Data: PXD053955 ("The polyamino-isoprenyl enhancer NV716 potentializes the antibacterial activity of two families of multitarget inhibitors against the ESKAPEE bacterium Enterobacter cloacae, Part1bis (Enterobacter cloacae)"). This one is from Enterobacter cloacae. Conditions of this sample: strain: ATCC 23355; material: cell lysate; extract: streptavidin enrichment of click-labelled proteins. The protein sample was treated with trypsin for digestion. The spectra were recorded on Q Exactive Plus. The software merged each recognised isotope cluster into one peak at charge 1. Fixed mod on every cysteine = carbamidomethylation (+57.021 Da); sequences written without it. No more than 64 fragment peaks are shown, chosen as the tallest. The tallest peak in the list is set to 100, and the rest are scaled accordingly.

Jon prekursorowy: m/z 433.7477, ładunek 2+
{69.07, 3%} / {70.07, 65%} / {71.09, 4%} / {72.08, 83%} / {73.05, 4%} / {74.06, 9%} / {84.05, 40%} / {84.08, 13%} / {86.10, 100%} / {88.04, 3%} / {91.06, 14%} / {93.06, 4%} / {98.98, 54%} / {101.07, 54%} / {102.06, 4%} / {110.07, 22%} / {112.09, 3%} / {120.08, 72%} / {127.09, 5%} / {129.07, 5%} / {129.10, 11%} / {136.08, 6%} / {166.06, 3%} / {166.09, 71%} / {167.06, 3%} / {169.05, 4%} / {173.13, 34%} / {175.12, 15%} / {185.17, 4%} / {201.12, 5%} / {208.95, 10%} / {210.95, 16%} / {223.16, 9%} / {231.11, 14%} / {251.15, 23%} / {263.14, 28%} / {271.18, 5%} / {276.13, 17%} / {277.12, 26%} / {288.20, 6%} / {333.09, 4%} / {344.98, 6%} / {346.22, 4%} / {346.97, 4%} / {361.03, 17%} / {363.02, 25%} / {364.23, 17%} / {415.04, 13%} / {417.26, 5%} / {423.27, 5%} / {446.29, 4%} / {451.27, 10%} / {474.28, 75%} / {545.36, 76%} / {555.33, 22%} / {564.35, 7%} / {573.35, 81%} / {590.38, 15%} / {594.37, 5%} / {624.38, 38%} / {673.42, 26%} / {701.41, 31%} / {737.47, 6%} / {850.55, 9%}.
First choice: RLFGVQF
Chance of being right: 0.90
PTMs: none; Monoisotopic mass: 865.4810 Da; Bond coverage: 4 of 6; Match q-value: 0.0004; Source protein: 3'-5' ssDNA/RNA exonuclease TatD (tatD, A0ABD0BMK0); Residues: 258-264
Labelled peaks: 166.09 [y1] | 417.26 [b3] | 474.28 [b4] | 573.35 [b5] | 701.41 [b6] | 276.13 [y2-18] | 277.12 [y2-17] | 446.29 [a4] | 545.36 [a5] | 673.42 [a6] | 72.08 [Imm-V] | 84.05 [Imm-Q-17] | 86.10 [Imm-L/I] | 101.07 [Imm-Q] | 112.09 [Imm-R-17] | 120.08 [Imm-F]